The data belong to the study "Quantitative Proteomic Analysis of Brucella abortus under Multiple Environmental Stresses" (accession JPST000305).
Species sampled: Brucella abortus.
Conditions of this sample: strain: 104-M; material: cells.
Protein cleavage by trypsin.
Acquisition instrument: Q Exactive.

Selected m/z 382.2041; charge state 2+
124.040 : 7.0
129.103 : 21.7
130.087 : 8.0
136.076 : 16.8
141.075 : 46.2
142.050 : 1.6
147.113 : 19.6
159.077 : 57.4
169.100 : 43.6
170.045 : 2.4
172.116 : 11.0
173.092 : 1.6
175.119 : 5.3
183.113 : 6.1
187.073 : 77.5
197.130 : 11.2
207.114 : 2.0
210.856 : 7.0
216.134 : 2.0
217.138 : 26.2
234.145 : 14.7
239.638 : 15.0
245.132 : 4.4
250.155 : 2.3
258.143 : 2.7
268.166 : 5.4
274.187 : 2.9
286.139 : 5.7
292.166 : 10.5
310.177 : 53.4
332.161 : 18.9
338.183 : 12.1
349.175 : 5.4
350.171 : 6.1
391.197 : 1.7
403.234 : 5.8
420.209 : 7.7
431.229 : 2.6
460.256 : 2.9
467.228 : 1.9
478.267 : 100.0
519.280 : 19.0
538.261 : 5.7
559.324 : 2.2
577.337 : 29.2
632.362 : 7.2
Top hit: GEVPAYK
Confidence: 95%
Other candidates: none
Formula: C35H54N8O11
Share of listed intensity explained: 64%
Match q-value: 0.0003
From protein: Acetyltransferase component of pyruvate dehydrogenase complex (aceF, Q57D12)
Residues: 269-275
Fragment matches:
y1-H2O	129.103
y1-NH3	130.087
imm Y	136.076
y1	147.113
a2	159.077
b2	187.073
int(VP)	197.130
y4++	239.638
a3	258.143
int(VPA)	268.166
b3	286.139
y2-H2O	292.166
y2	310.177
int(PAY)	332.161
int(VPAY)	431.229
y4-H2O	460.256
y4	478.267
y5	577.337